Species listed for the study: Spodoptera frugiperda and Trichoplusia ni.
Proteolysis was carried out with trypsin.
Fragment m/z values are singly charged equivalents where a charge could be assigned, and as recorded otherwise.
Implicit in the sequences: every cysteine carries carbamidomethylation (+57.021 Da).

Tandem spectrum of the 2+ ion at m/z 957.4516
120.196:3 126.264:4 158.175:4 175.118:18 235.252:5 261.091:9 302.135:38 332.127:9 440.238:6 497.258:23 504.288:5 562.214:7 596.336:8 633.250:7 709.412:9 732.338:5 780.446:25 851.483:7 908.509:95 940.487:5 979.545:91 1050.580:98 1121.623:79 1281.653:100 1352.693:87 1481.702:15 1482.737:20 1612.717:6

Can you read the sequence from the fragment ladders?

A neutral mass of 1912.889 Da follows from the precursor at m/z 957.4516 with charge 2+.

Here is the y series, read from the C-terminus and starting from water plus a proton (19.018):
y1 175.118: +156.100 = R
y? 440.238: +265.120 = possibly H + Q (order not shown)
y? 497.258: +57.020 = G
y? 596.336: +99.078 = V
y? 709.412: +113.076 = L/I
y? 780.446: +71.034 = A
y? 851.483: +71.037 = A
y? 908.509: +57.026 = G
y? 979.545: +71.036 = A
y? 1050.580: +71.035 = A
y? 1121.623: +71.043 = A
y? 1281.653: +160.030 = C(+57.02)
y? 1352.693: +71.040 = A
Remaining mass between the last y ion and MH+: 561.20 = a stretch of undetermined residues

For the b series, read from the N-terminus and start from a proton (1.007):
b? 302.135: +301.128 = a stretch of undetermined residues
b? 562.214: +260.079 = possibly E + M (order not shown)
b? 633.250: +71.036 = A

These singly charged ions give only part of the sequence: [301.128][260.079]ACAAAGAALVG[265.120]R. L stands for leucine or isoleucine, which have the same mass.

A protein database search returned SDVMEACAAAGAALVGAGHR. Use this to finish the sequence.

301.128 = SDV (calculated 301.127)
260.079 = ME (calculated 260.083)
265.120 = AGH (calculated 265.117)
Total: 1912.888 Da calculated, 1912.889 Da from the precursor.

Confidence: 99%
Fragment assignments:
y1 175.118
int(ME) 261.091
b3 302.135
int(MEA) 332.127
y4 440.238
y5 497.258
b5 562.214
y6 596.336
b6 633.250
y7 709.412
y8 780.446
y9 851.483
y10 908.509
y11 979.545
y12 1050.580
y13 1121.623
y14 1281.653
y15 1352.693
y16 1481.702